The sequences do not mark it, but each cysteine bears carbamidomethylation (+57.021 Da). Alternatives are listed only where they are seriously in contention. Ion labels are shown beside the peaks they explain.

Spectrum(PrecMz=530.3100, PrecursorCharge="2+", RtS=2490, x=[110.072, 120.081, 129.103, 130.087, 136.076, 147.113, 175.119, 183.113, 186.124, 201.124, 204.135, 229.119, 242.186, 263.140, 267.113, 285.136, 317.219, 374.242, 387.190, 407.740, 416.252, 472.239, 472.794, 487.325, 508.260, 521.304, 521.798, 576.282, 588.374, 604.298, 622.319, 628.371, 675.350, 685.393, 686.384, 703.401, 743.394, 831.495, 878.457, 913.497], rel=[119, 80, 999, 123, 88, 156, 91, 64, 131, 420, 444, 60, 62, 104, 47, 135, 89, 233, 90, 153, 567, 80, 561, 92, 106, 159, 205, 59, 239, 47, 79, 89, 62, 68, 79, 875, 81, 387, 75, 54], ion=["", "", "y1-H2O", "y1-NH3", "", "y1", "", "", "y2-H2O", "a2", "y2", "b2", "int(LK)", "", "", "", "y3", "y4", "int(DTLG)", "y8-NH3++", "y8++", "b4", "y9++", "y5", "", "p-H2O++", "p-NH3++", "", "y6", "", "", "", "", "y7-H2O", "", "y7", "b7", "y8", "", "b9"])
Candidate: N(+0.98)LKDTLGIGK (confidence 50%); else N(+0.98)LKDTLGLGK (confidence 50%)
Precursor neutral mass: 1058.605 Da

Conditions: This one is from Homo sapiens. The protease used was trypsin. Precursors were fragmented using HCD.